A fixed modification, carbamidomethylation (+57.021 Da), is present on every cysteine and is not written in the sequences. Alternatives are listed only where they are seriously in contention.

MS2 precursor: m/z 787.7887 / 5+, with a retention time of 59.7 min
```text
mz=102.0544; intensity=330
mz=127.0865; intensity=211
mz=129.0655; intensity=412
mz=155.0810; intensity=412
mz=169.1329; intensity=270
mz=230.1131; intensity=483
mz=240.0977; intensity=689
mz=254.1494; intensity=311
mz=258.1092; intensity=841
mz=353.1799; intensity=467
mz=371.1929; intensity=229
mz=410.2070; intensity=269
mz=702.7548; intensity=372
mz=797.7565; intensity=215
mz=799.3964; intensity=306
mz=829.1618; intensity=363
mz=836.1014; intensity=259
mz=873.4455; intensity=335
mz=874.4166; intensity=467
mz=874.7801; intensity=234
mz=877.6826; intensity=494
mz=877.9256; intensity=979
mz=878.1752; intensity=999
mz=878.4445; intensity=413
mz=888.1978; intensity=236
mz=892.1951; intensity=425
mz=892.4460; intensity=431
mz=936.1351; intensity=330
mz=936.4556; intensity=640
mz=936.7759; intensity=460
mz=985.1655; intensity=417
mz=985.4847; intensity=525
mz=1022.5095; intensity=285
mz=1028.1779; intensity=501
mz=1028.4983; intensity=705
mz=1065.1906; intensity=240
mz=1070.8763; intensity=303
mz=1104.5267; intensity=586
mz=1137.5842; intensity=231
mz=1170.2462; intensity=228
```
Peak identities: 102.05 is a1 | 230.11 is a2 | 240.10 is b2-H2O | 258.11 is b2 | 353.18 is b3-H2O | 371.19 is b3 | 410.21 is b4-H2O | 797.76 is y20+++ | 936.14 is y23+++ | 985.17 is y24+++ | 1022.51 is b17++ | 1028.18 is y25+++ | 1070.88 is y26+++ | 1104.53 is y27+++ | 1137.58 is y28+++
Suggested sequence: EQLGPVTQEFWDNLEKETEGLRQEMSKDLEEVK (confidence 60%)
Precursor neutral mass: 3933.907 Da

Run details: The sample was taken from Homo sapiens. The peptides come from proteins digested with trypsin. Tandem mass spectra were obtained by HCD.